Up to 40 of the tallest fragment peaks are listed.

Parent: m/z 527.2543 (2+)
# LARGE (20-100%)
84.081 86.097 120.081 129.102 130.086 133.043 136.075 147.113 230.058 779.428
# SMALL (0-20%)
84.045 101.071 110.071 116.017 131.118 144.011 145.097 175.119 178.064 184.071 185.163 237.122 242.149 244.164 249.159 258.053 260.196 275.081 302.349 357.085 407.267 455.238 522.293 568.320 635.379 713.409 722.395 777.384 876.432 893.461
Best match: C(cam)NGSLDFIK, 0.99
Formula: C45H72N12O15S | Precursor error: -1.9 ppm | Intensity explained: 63% | Order not shown by the fragments: none
Marked peaks: 84.081 (imm. K-NH3), 86.097 (imm. L/I), 120.081 (imm. F), 129.102 (y1-H2O), 130.086 (y1-NH3), 133.043 (a1), 147.113 (y1), 258.053 (b2-NH3), 260.196 (y2), 275.081 (b2), 407.267 (y3), 522.293 (y4), 635.379 (y5), 722.395 (y6), 779.428 (y7), 876.432 (y8-NH3), 893.461 (y8)

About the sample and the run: Species of origin: Giardia duodenalis assemblage B. Sample details: strain: WBC6; material: trophozoites; genotype: wild type (untransfected); medium: modified TYI-S-33. The sample was digested using trypsin. The peptide ions were fragmented by HCD; the mass spectrometer was Q Exactive HF.